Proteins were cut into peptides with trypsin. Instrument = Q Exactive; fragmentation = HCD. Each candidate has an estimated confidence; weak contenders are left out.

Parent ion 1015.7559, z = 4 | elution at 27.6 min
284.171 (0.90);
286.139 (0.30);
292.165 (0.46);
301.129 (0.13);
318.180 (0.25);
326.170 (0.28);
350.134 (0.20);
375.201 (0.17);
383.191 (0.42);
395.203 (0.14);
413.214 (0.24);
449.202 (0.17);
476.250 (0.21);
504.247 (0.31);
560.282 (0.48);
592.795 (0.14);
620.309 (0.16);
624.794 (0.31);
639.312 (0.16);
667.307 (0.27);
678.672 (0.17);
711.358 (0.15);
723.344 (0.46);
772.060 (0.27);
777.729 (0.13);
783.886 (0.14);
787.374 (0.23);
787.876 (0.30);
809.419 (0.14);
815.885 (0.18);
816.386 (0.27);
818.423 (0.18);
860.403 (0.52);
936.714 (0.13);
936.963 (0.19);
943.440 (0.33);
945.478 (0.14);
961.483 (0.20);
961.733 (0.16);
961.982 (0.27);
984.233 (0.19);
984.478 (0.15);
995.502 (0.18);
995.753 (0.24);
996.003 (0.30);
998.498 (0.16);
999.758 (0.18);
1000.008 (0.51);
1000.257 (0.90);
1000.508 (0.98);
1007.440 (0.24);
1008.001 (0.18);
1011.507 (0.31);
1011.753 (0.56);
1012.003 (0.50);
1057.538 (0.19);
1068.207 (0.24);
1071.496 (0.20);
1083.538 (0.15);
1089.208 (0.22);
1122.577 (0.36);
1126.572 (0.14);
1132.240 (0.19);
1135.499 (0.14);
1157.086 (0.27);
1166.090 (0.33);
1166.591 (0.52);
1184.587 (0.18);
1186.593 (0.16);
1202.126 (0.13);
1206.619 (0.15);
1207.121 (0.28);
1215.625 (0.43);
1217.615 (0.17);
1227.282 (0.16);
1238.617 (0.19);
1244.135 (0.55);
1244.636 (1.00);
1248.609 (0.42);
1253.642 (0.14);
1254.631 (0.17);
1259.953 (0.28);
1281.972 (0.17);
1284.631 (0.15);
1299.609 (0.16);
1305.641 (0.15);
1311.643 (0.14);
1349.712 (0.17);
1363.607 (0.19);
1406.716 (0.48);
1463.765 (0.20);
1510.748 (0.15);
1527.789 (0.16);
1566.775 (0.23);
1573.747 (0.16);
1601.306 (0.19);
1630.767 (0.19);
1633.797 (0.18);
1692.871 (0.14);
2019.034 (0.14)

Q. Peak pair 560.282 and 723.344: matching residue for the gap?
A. gap=163.062; residue=tyrosine (Y); residue mass=163.063

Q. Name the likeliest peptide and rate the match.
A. AFVGEYKPTHYLLDRENPISVGPLDLQM[Oxidation]HYFEHK
Probability: 99%

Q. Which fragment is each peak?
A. 284.17 = y2; 413.21 = y3; 560.28 = y4; 723.34 = y5; 860.40 = y6; 1007.44 = y7; 1135.50 = y8; 624.79 = y9^2; 1363.61 = y10; 1573.75 = y12; 787.37 = y12^2; 1630.77 = y13; 815.89 = y13^2; 1089.21 = y27^3; 318.18 = b3; 375.20 = b4; 504.25 = b5; 667.31 = b6; 1406.72 = b12; 678.67 = b17^3; 1122.58 = b19^2; 1166.09 = b20^2; 777.73 = b20^3; 1215.63 = b21^2; 1244.14 = b22^2; 395.20 = y3-H2O; 943.44 = y7-CH4SO; 1071.50 = y8-CH4SO; 1184.59 = y9-CH4SO; 592.80 = y9-CH4SO^2; 1299.61 = y10-CH4SO; 1566.78 = y13-CH4SO; 783.89 = y13-CH4SO^2; 1157.09 = b20-H2O^2; 1206.62 = b21-H2O^2; 1207.12 = b21-NH3^2; 476.25 = a5; 639.31 = a6; 999.76 = parent-CH4SO^4; 1011.51 = parent-NH3^4; 286.14 = int. VGE; 326.17 = int. PLD; 350.13 = int. GEY; 383.19 = int. GPLD; 449.20 = int. VGEY; 787.88 = y12^2 M+1; 816.39 = y13^2 M+1; 1000.01 = parent-CH4SO^4 M+1; 1000.26 = parent-CH4SO^4 M+2; 1000.51 = parent-CH4SO^4 M+3; 1011.75 = parent-NH3^4 M+1; 1012.00 = parent-NH3^4 M+2; 1166.59 = b20^2 M+1; 1244.64 = b22^2 M+1